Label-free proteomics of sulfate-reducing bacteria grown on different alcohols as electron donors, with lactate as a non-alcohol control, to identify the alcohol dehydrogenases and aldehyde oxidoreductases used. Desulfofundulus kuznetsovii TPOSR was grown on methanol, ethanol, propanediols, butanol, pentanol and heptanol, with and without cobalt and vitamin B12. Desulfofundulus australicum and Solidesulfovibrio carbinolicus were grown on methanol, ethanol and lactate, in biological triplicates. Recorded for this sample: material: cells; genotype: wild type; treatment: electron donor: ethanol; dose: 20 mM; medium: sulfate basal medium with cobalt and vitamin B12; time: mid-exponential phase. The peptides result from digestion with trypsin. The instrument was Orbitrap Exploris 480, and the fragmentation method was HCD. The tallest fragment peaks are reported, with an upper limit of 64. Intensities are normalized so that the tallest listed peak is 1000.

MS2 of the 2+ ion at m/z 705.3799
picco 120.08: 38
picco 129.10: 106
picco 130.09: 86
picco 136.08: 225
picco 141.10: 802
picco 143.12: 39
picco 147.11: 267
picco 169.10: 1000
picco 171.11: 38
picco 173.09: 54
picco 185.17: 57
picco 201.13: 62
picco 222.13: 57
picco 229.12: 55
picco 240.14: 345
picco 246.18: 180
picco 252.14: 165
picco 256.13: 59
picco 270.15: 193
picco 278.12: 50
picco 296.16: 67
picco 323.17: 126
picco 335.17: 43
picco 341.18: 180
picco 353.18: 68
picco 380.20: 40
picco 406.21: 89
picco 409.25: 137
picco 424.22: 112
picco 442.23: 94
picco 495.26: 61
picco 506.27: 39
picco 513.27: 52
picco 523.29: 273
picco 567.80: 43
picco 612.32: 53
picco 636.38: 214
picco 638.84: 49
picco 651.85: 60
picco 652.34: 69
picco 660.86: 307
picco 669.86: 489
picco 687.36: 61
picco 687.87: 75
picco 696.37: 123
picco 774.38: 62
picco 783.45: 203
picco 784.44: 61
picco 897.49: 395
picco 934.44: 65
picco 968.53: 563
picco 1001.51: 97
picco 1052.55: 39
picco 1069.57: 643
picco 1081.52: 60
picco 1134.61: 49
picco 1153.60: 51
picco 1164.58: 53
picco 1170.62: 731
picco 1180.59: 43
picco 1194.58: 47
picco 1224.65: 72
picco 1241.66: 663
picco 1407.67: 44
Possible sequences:
1) APATTANFLNYVK, near certain
Mods: none | Formula: C65H100N16O19 | Error: +7.2 ppm | Bond coverage: 12 of 12 | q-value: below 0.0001 | Measured neutral mass: 1408.745 Da
Peak annotations: 120.08 = imm(F); 129.10 = y1-H2O; 130.09 = y1-NH3; 136.08 = imm(Y); 141.10 = a2; 147.11 = y1; 169.10 = b2; 173.09 = int AT; 222.13 = b3-H2O; 240.14 = b3; 246.18 = y2; 252.14 = int PAT-H2O; 270.15 = int PAT; 278.12 = int NY; 323.17 = b4-H2O; 341.18 = b4; 409.25 = y3; 424.22 = b5-H2O; 442.23 = b5; 495.26 = b6-H2O; 506.27 = y4-NH3; 513.27 = b6; 523.29 = y4; 612.32 = y11-H2O^2; 636.38 = y5; 660.86 = y12-H2O^2; 669.86 = y12^2; 696.37 = parent-H2O^2; 774.38 = b8; 783.45 = y6; 897.49 = y7; 968.53 = y8; 1001.51 = b10; 1052.55 = y9-NH3; 1069.57 = y9; 1153.60 = y10-NH3; 1164.58 = b11; 1170.62 = y10; 1241.66 = y11